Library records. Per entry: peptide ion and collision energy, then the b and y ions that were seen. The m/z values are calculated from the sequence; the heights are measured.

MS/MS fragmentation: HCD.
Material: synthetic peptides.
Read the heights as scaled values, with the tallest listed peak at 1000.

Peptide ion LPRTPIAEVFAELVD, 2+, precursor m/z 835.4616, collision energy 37
878.509;1000 b(8)
211.144;763 b(2)
977.578;734 b(9)
439.758;448 b(8)++
489.293;417 b(9)++
1324.726;404 b(12)
134.045;389 y(1)
678.430;177 b(6)
1124.646;171 b(10)
749.467;170 b(7)
233.113;157 y(2)
562.827;128 b(10)++
1195.683;99 b(11)
367.245;83 b(3)
565.346;79 b(5)
375.237;73 b(7)++
468.293;56 b(4)

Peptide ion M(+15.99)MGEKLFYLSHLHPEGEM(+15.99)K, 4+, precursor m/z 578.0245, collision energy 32
706.308;1000 y(6)
590.774;500 y(10)++
647.316;490 y(11)++
147.113;475 y(1)
677.672;444 y(17)+++
728.848;434 y(12)++
802.382;429 y(13)++
802.392;429 b(13)++
353.657;363 y(6)++
294.148;279 y(2)
279.083;241 b(2)
843.367;240 y(7)
677.320;216 b(11)++
480.212;177 y(4)
547.258;163 y(9)++
853.395;162 b(7)
615.650;159 y(15)+++
422.187;130 y(7)++
465.147;118 b(4)
1016.458;114 b(8)
672.650;112 b(17)+++
922.972;89 y(15)++
486.234;86 y(12)+++
427.201;76 b(7)++
721.352;74 y(18)+++
565.275;73 b(9)++

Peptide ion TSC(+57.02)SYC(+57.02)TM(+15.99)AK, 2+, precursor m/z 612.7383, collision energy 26
518.698;1000 y(8)++
876.359;694 y(7)
1036.390;553 y(8)
626.264;334 y(5)
789.327;327 y(6)
189.087;277 b(2)
562.214;260 y(9)++
466.233;146 y(4)
218.150;63 y(2)
365.185;61 y(3)
147.113;58 y(1)
599.213;46 b(5)
349.118;38 b(3)

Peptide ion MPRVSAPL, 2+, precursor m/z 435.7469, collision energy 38
229.155;1000 y(2)
642.339;749 b(6)
571.302;322 b(5)
739.446;246 y(7)
385.202;119 b(3)
132.102;56 y(1)
484.270;26 b(4)
229.101;22 b(2)
300.192;13 y(3)

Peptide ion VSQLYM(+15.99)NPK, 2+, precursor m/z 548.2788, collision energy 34
668.307;1000 y(5)
781.391;929 y(6)
505.244;375 y(4)
244.166;363 y(2)
358.208;292 y(3)
996.482;210 y(8)
187.108;187 b(2)
909.450;168 y(7)
334.657;136 y(5)++
315.166;96 b(3)
147.113;63 y(1)

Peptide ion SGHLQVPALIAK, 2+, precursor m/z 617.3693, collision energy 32
282.120;1000 b(3)
622.331;832 b(6)
147.113;695 y(1)
218.150;684 y(2)
903.505;653 b(9)
612.408;503 y(6)
523.262;384 b(5)
395.204;376 b(4)
545.343;332 y(10)++
790.421;301 b(8)
839.535;285 y(8)
331.234;233 y(3)
952.619;229 y(9)
711.476;119 y(7)
452.256;112 b(9)++
395.714;83 b(8)++

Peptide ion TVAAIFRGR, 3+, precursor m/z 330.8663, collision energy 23
395.738;1000 y(7)++
445.272;121 y(8)++
360.219;51 y(6)++
201.123;48 b(2)
324.701;9 y(5)++
535.310;3 y(4)
175.119;3 y(1)
232.140;3 y(2)
272.160;2 b(3)
268.159;2 y(4)++
648.394;1 y(5)
719.431;1 y(6)
343.198;1 b(4)